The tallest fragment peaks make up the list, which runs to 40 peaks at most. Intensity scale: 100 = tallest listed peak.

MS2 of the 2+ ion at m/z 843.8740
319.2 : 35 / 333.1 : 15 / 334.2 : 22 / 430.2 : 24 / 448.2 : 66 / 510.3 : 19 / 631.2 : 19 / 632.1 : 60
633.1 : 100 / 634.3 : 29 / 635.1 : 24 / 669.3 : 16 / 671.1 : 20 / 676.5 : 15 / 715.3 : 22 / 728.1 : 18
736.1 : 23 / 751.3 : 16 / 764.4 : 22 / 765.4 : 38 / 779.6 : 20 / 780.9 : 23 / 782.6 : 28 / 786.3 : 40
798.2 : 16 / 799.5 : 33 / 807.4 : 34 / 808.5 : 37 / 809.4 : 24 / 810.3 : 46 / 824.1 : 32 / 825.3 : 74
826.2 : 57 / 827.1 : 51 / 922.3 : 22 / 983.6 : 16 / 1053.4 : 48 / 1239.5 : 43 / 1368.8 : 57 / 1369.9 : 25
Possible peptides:
1) GEYQGVFHC[+47.9847]AVETAK	0.35
Measured neutral mass: 1685.733 Da
Fragment annotation: 319.2 [y3] | 333.1 [b3-NH3] | 430.2 [y4-H2O] | 448.2 [y4] | 634.3 [b6] | 669.3 [y12(2+)] | 751.3 [y7-H2O or y13(2+)] | 1053.4 [y9] | 1239.5 [b11]

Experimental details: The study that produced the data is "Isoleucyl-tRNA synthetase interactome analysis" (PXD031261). This one is from Homo sapiens. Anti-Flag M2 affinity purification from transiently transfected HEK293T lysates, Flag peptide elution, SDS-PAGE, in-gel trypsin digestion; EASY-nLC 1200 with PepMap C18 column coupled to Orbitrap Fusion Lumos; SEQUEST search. Digestion protease: trypsin. Run on Orbitrap Fusion Lumos, fragmented with CID. Fragment masses are of low resolution, good to about 0.5 m/z.